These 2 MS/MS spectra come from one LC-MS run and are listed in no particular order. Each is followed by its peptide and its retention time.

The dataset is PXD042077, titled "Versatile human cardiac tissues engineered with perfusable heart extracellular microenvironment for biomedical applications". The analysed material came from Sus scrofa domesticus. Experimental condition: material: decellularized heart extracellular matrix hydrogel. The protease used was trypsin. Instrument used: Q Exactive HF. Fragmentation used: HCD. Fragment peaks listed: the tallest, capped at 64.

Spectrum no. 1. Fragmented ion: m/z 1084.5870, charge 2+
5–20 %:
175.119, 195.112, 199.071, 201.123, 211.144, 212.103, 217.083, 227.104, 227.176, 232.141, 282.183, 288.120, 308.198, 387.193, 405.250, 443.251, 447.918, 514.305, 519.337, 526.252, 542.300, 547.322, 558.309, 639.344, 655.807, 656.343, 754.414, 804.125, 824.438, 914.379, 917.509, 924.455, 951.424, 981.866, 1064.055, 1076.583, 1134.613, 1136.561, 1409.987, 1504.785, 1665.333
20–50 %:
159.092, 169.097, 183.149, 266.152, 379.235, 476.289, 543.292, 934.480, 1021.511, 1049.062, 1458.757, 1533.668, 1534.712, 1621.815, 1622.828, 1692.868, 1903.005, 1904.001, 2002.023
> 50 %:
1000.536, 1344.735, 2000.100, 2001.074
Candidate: APPPIAYNPLLSPFFPQ(deam)AAR 0.90
Annotated peaks:
175.119 → y1
543.292 → y5
934.480 → y8
1021.511 → y9
1134.613 → y10
1344.735 → y12
1458.757 → y13
1621.815 → y14
1692.868 → y15
1903.005 → y17
2000.100 → y18
1000.536 → y18(2+)
1049.062 → y19(2+)
169.097 → b2
266.152 → b3
476.289 → b5
547.322 → b6
824.438 → b8
526.252 → y5-NH3
183.149 → internal-PI-CO
195.112 → internal-PP
201.123 → internal-LS
211.144 → internal-PI
212.103 → internal-NP
227.104 → internal-PQ(deam)
227.176 → internal-LL
282.183 → internal-PIA
308.198 → internal-PPI
379.235 → internal-PPIA
405.250 → internal-PPPI
542.300 → internal-PPIAY
656.343 → internal-PPIAYN
1622.828 → y14 iso1
1904.001 → y17 iso1
Retention time: 48.6 min

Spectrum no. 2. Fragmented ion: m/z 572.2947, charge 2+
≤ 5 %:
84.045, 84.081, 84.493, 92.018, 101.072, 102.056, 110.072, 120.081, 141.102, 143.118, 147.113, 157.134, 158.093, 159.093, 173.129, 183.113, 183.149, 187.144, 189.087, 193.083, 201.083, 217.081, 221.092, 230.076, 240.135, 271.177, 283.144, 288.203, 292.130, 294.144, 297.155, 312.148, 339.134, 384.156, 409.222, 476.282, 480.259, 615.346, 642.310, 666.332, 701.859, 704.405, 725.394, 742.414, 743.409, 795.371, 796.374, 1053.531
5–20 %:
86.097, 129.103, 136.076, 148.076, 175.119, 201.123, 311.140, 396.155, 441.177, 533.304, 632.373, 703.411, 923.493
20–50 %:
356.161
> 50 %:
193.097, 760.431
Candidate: (cam)-YYGAVGSTLR 0.85
Annotated peaks:
175.119 → y1
288.203 → y2
476.282 → y4
533.304 → y5
632.373 → y6
703.411 → y7
760.431 → y8
923.493 → y9
221.092 → b1
384.156 → b2
441.177 → b3
158.093 → y1-NH3
271.177 → y2-NH3
615.346 → y6-NH3
742.414 → y8-H2O
743.409 → y8-NH3
193.097 → a1
356.161 → a2
189.087 → internal-ST
292.130 → internal-YGA
86.097 → L/I immonium
136.076 → Y immonium
Retention time: 33.1 min